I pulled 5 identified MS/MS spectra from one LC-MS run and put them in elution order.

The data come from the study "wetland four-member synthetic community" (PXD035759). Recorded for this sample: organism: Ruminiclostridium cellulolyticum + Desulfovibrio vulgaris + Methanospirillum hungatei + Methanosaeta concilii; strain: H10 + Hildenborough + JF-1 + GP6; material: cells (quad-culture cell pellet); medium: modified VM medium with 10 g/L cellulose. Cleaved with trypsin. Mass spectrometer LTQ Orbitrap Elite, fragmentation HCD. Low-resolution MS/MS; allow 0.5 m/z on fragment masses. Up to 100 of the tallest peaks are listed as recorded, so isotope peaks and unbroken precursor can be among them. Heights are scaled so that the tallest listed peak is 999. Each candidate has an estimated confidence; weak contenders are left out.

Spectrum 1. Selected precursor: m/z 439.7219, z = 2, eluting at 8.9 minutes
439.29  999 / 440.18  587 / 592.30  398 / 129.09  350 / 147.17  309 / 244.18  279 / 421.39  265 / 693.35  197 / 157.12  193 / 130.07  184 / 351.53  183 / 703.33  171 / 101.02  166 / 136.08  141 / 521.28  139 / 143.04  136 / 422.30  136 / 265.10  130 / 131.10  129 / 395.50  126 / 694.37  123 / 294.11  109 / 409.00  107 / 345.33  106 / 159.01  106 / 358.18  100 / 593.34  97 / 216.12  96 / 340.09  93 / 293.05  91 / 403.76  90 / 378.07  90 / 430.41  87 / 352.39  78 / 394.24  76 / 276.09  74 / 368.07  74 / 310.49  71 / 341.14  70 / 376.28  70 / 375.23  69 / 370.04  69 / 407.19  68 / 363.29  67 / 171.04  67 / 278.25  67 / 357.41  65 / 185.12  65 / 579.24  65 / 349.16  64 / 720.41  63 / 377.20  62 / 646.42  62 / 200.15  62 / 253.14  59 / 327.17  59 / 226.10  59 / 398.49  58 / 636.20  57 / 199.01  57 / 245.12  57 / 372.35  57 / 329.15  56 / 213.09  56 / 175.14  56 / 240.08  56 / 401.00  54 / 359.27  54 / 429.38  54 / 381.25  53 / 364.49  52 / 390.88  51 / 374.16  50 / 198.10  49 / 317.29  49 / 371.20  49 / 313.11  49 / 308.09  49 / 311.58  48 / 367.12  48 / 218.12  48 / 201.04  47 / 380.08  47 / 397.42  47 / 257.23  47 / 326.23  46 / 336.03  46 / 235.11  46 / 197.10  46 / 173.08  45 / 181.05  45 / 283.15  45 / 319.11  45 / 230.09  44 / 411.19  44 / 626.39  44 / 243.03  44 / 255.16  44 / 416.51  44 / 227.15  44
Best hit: ASQAYNPK, 99%
Measured neutral mass: 877.429 Da
Assignments:
| m/z | ion |
|---|---|
| 147.17 | y1 +K |
| 244.18 | y2 +P |
| 521.28 | y4 +YN |
| 592.30 | y5 +A |
| 720.41 | y6 +Q |
| 159.01 | b2 +AS |
| 129.09 | y1-H2O |
| 358.18 | y3 or b4 |
| 136.08 | Y immonium |
| 593.34 | y5 13C |

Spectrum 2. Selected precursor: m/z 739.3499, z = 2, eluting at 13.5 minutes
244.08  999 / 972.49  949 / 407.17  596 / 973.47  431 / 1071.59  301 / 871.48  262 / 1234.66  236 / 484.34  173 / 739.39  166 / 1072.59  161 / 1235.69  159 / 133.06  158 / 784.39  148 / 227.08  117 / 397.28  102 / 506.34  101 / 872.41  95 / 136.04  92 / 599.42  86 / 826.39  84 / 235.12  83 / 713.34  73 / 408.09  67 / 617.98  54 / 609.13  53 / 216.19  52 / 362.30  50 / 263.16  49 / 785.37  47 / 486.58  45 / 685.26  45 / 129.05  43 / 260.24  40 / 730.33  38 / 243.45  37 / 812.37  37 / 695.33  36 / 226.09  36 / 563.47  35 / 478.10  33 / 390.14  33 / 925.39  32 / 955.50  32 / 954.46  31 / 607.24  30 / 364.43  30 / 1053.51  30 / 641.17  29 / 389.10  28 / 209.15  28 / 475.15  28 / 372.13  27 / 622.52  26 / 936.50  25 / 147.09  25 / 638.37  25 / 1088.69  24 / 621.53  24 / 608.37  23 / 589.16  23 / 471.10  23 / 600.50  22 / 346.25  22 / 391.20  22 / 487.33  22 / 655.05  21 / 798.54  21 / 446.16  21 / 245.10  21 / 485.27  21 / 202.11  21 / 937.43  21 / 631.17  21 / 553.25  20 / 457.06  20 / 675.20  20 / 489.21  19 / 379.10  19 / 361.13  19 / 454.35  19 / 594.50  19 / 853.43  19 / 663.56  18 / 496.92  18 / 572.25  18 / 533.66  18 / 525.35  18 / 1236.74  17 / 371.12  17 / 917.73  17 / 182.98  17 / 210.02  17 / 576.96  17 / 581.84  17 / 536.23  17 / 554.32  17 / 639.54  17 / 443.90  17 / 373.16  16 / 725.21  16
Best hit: DQYVTSGQDSHIK, 99%
Measured neutral mass: 1476.685 Da
Assignments:
| m/z | ion |
|---|---|
| 147.09 | y1 +K |
| 260.24 | y2 +I |
| 397.28 | y3 +H |
| 484.34 | y4 +S |
| 599.42 | y5 +D |
| 784.39 | y7 +GQ |
| 871.48 | y8 +S |
| 972.49 | y9 +T |
| 1071.59 | y10 +V |
| 1234.66 | y11 +Y |
| 617.98 | y11^2+ |
| 244.08 | b2 +DQ |
| 407.17 | b3 +Y |
| 506.34 | b4 +V |
| 607.24 | b5 +T |
| 129.05 | y1-H2O |
| 954.46 | y9-H2O |
| 955.50 | y9-NH3 |
| 226.09 | b2-H2O |
| 227.08 | b2-NH3 |
| 389.10 | b3-H2O |
| 390.14 | b3-NH3 |
| 216.19 | a2 |
| 136.04 | Y immonium |
| 408.09 | b3 13C |
| 485.27 | y4 13C |
| 600.50 | y5 13C |
| 785.37 | y7 13C |
| 872.41 | y8 13C |
| 973.47 | y9 13C |
| 1072.59 | y10 13C |
| 1235.69 | y11 13C |

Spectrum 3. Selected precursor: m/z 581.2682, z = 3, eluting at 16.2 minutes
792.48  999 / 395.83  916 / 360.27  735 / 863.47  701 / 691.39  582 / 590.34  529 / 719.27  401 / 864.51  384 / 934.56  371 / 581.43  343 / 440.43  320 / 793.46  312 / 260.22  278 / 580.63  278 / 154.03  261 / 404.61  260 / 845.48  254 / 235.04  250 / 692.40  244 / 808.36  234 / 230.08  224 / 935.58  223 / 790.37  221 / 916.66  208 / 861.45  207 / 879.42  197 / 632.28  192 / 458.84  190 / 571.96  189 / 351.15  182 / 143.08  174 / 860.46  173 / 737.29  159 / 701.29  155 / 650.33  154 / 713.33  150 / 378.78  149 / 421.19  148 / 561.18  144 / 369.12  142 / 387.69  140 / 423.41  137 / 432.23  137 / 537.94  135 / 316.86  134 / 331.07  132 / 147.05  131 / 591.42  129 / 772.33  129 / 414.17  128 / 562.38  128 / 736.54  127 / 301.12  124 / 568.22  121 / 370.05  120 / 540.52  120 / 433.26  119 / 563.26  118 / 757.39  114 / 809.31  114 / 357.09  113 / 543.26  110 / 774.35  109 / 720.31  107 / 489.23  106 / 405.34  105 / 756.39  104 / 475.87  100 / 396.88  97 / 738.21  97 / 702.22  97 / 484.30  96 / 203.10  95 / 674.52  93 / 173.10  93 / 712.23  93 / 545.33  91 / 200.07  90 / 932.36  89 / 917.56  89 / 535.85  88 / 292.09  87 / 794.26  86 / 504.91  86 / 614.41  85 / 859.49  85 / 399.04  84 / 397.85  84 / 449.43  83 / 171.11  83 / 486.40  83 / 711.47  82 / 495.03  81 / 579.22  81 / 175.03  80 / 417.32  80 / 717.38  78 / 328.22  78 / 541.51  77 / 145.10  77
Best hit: SM[Oxidation]GEGTASAAATTTNDIK, 99%
Measured neutral mass: 1740.783 Da
Assignments:
| m/z | ion |
|---|---|
| 147.05 | y1 +K |
| 260.22 | y2 +I |
| 489.23 | y4 +ND |
| 590.34 | y5 +T |
| 691.39 | y6 +T |
| 792.48 | y7 +T |
| 863.47 | y8 +A |
| 934.56 | y9 +A |
| 235.04 | b2 +SM[Oxidation] |
| 292.09 | b3 +G |
| 421.19 | b4 +E |
| 579.22 | b6 +GT |
| 650.33 | b7 +A |
| 737.29 | b8 +S |
| 808.36 | b9 +A |
| 879.42 | b10 +A |
| 440.43 | b10^2+ |
| 475.87 | b11^2+ +A |
| 845.48 | y8-H2O |
| 561.18 | b6-H2O |
| 632.28 | b7-H2O |
| 719.27 | b8-H2O |
| 395.83 | b9-H2O^2+ |
| 591.42 | y5 13C |
| 692.40 | y6 13C |
| 720.31 | b8-H2O 13C |
| 738.21 | b8 13C |
| 793.46 | y7 13C |
| 809.31 | b9 13C |
| 864.51 | y8 13C |
| 935.58 | y9 13C |

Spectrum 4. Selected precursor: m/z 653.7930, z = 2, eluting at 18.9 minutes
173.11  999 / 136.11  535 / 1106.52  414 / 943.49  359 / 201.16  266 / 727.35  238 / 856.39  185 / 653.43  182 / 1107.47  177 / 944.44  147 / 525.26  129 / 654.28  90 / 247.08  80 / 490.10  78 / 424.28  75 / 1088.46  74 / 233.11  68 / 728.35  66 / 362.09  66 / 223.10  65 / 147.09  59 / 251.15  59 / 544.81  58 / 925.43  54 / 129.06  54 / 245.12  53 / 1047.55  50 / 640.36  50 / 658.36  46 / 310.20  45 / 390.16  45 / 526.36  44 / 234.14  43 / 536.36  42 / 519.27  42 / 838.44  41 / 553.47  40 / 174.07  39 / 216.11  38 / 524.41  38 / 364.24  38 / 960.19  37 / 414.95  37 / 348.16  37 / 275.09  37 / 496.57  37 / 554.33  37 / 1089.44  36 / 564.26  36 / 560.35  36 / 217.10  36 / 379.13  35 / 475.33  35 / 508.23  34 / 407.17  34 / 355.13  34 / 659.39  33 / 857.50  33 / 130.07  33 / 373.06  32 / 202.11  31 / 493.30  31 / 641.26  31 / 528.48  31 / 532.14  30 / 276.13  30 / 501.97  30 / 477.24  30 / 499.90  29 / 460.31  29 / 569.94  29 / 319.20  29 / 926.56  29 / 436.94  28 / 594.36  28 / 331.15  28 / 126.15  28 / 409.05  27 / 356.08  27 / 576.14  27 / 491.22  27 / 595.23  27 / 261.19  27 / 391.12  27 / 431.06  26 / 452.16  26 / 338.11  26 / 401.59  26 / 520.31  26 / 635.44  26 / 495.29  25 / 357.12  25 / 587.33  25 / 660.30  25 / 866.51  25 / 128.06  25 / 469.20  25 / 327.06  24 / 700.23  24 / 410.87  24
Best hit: SIYSESDTNYK, 99%
Measured neutral mass: 1305.571 Da
Assignments:
| m/z | ion |
|---|---|
| 147.09 | y1 +K |
| 310.20 | y2 +Y |
| 424.28 | y3 +N |
| 525.26 | y4 +T |
| 640.36 | y5 +D |
| 727.35 | y6 +S |
| 856.39 | y7 +E |
| 943.49 | y8 +S |
| 1106.52 | y9 +Y |
| 201.16 | b2 +SI |
| 364.24 | b3 +Y |
| 508.23 | y4-NH3 |
| 838.44 | y7-H2O |
| 925.43 | y8-H2O |
| 1088.46 | y9-H2O |
| 173.11 | a2 |
| 136.11 | Y immonium |
| 526.36 | y4 13C |
| 728.35 | y6 13C |
| 857.50 | y7 13C |
| 926.56 | y8-H2O 13C |
| 944.44 | y8 13C |
| 1107.47 | y9 13C |

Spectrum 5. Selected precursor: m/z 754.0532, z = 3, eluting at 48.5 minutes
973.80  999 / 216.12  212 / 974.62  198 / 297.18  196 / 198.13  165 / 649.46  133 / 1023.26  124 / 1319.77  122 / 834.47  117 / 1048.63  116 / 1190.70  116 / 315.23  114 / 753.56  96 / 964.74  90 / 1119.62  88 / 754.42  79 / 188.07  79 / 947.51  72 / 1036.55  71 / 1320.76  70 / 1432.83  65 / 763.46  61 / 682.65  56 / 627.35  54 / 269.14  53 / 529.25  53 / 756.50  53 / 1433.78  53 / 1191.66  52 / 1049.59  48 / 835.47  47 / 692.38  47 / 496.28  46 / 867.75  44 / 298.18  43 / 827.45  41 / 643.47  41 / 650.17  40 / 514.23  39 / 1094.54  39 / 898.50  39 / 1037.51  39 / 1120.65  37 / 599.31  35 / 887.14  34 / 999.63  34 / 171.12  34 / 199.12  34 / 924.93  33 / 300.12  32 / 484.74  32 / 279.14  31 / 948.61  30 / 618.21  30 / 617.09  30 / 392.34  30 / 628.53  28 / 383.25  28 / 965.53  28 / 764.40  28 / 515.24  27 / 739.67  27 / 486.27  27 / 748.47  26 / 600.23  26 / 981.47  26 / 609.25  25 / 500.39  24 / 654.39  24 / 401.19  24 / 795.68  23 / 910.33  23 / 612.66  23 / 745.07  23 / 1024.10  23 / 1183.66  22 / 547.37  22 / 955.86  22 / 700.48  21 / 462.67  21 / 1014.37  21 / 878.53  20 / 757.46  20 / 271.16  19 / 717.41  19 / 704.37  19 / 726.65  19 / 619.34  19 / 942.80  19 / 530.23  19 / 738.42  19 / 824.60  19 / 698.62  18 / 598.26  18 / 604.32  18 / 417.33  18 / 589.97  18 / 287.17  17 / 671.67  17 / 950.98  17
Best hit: NTVPDSTLLEAATLAAYHSSAK, 99%
Measured neutral mass: 2259.138 Da
Assignments:
| m/z | ion |
|---|---|
| 392.34 | y4 |
| 529.25 | y5 +H |
| 692.38 | y6 +Y |
| 763.46 | y7 +A |
| 834.47 | y8 +A |
| 947.51 | y9 +L |
| 1048.63 | y10 +T |
| 1119.62 | y11 +A |
| 1190.70 | y12 +A |
| 1319.77 | y13 +E |
| 1432.83 | y14 +L |
| 867.75 | y17^2+ +STL |
| 973.80 | y19^2+ +PD |
| 649.46 | y19^3+ |
| 1023.26 | y20^2+ +V |
| 216.12 | b2 +NT |
| 315.23 | b3 +V |
| 964.74 | y19-H2O^2+ |
| 198.13 | b2-H2O |
| 297.18 | b3-H2O |
| 530.23 | y5 13C |
| 764.40 | y7 13C |
| 835.47 | y8 13C |
| 948.61 | y9 13C |
| 1049.59 | y10 13C |
| 1120.65 | y11 13C |
| 1191.66 | y12 13C |
| 1320.76 | y13 13C |
| 1433.78 | y14 13C |